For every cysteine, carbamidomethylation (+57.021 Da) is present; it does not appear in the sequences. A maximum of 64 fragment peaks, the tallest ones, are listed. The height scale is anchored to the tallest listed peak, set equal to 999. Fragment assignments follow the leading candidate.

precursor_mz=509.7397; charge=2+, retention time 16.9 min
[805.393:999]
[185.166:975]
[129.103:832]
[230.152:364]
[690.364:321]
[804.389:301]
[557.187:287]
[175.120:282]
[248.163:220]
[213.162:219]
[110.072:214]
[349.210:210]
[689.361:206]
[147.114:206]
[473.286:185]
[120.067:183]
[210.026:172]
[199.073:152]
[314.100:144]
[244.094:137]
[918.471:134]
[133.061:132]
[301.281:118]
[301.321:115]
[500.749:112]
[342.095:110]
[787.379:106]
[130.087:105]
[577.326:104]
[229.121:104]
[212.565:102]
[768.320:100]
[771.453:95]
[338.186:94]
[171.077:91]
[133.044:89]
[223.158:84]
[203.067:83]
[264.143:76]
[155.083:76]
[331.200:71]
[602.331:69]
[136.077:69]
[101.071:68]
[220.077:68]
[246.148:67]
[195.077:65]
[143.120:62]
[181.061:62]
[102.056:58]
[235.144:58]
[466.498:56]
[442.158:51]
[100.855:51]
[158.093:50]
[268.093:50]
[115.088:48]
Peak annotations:
imm(Q)	101.07
y(1)-H2O+	102.06
y(1)+	120.07
a(2)+	171.08
b(2)-H2O+	181.06
b(2)+	199.07
y(2)-H2O+	230.15
y(2)+	248.16
b(3)+	314.10
y(3)-H2O+	331.20
y(3)+	349.21
b(4)+	442.16
b(5)+	557.19
y(5)+	577.33
Match: (pyro)-QSDQDITKT
Match confidence: 99%
PTMs: cyclisation to pyroglutamate on the N-terminus | Chemical formula: C41H67N11O19 | Theoretical neutral mass: 1017.4615 Da | Bonds covered: 7 of 8 | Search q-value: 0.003 | Protein: Isoform 2 of Chordin-like protein 2 (CHRDL2, Q6WN34-2) | Precursor neutral mass: 1017.465 Da | Residues whose order the peaks leave open: Q1-S2

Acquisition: Sample source (organism): Homo sapiens. Recorded for this sample: material: explant culture medium; clinical group: normal (Collins grade 0-1); treatment: no treatment; time: pooled medium days 3-21; medium: low-glucose phenol red-free DMEM. The enzyme used for digestion was trypsin. Instrument: Q Exactive HF-X, HCD.